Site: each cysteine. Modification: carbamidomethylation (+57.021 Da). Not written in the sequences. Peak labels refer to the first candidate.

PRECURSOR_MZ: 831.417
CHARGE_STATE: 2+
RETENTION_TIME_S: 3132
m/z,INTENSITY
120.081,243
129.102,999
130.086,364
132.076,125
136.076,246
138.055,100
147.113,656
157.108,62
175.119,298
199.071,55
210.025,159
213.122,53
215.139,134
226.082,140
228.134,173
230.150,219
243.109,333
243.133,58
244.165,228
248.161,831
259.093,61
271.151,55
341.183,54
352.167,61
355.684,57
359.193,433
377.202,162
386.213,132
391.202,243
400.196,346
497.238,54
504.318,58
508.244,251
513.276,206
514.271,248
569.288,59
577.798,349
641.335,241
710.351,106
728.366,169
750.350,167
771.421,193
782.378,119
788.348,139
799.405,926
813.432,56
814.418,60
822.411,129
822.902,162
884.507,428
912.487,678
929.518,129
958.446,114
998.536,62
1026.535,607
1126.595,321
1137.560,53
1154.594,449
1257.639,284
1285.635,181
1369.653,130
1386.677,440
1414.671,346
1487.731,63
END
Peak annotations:
147.113,y1
248.161,y2
377.202,y3
508.244,y4
750.350,y6
271.151,b2
400.196,b3
513.276,b4
641.335,b5
728.366,b6
799.405,b7
912.487,b8
1026.535,b9
1154.594,b10
577.798,b10^2
1285.635,b11
1414.671,b12
129.102,y1-H2O
130.086,y1-NH3
230.150,y2-H2O
359.193,y3-H2O
1487.731,y13-H2O
710.351,b6-H2O
782.378,b7-NH3
391.202,b7-H2O^2
1137.560,b10-NH3
569.288,b10-NH3^2
998.536,a9
1126.595,a10
1257.639,a11
1386.677,a12
822.411,p-H2O^2
822.902,p-NH3^2
215.139,int EI-CO
228.134,int IN
243.109,int NQ
243.133,int EI
Ranked matches:
* RNEIQSAINQMETK	99%
Modifications: none
Calculated monoisotopic mass: 1660.8203 Da
Backbone bonds with an ion: 12 of 13
Protein match: HAMP domain protein (TDE_2115, Q73KV2)
Location: 987-1000
Species: Treponema denticola
Neutral mass: 1660.819 Da
Residues the ladder does not order: R1-N2

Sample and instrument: The sample is from Treponema denticola ATCC 35405. Sample details: strain: ATCC 35405. Peptides were produced with trypsin as the protease. Instrument used: Q Exactive.